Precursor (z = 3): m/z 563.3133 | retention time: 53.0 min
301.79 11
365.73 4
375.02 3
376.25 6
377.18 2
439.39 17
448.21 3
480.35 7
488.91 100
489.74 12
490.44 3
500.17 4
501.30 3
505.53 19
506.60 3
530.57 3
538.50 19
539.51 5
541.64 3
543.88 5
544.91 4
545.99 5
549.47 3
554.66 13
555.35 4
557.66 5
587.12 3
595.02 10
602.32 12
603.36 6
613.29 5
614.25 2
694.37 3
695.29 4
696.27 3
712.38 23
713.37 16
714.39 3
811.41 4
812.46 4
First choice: VSQGQLVVM[Oxidation]QPEK[TMT6plex]
Confidence: almost certain, 99%
Could also be: none found
Calculated monoisotopic mass: 1686.9177 Da; Error: +0.2 ppm; Cleavages seen: 7 of 12; From protein: Protein disulfide-isomerase A4 (PDIA4, P13667); Taxon: Homo sapiens; Neutral mass: 1686.918 Da
Interpreted peaks:
301.79 11 y3^2
365.73 4 y4^2
375.02 3 n/a
376.25 6 y1
377.18 2 n/a
439.39 17 y5^2
448.21 3 n/a
480.35 7 n/a
488.91 100 y6^2
489.74 12 n/a
490.44 3 n/a
500.17 4 b5
501.30 3 n/a
505.53 19 n/a
506.60 3 n/a
530.57 3 n/a
538.50 19 y7^2
539.51 5 n/a
541.64 3 n/a
543.88 5 b10^2
544.91 4 n/a
545.99 5 n/a
549.47 3 n/a
554.66 13 n/a
555.35 4 n/a
557.66 5 n/a
587.12 3 n/a
595.02 10 y8^2
602.32 12 y3
603.36 6 n/a
613.29 5 b6
614.25 2 b6 M+1
694.37 3 b7-18
695.29 4 n/a
696.27 3 n/a
712.38 23 b7
713.37 16 n/a
714.39 3 n/a
811.41 4 b8
812.46 4 n/a

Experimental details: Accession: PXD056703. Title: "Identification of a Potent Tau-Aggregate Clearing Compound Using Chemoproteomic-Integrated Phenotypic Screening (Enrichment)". The sample under study is from Homo sapiens. Digestion: trypsin. Instrument = Orbitrap Fusion Lumos; fragmentation = CID. MS2 resolution: low (0.5 m/z tolerance).